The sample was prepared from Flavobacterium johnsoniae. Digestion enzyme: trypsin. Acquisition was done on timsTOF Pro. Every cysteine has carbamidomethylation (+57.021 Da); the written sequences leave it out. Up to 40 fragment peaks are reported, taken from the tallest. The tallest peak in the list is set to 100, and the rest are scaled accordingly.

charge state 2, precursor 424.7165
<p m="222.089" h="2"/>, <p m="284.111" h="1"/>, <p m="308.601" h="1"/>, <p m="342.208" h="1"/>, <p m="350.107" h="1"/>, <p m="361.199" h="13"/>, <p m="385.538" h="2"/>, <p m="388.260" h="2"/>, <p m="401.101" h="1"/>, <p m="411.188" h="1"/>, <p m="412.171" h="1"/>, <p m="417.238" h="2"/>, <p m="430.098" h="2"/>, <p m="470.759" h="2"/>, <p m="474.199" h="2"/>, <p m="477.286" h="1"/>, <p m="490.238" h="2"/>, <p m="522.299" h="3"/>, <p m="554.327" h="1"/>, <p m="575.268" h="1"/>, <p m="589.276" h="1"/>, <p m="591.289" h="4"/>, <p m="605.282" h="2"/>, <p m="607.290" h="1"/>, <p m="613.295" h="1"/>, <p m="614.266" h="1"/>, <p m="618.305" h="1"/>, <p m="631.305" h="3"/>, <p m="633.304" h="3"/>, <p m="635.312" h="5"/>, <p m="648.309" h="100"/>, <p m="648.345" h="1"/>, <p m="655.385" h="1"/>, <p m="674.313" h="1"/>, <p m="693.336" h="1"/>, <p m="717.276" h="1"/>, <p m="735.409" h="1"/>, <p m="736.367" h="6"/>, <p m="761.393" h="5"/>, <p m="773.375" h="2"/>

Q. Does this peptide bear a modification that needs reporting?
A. No modifications to list.

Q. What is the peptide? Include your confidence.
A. SIGTEWR, probability 99%

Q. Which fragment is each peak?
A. 361.199 (y2) | 474.199 (int GTEW) | 490.238 (y3) | 591.289 (y4) | 648.309 (y5) | 674.313 (b6) | 761.393 (y6)

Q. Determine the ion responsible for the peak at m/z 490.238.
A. m/z 490.238: y3, the last 3 residues (EWR), charge 1+.

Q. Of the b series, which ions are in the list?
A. b6.

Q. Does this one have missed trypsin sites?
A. Count: 0.

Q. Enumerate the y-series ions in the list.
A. y2, y3, y4, y5 and y6.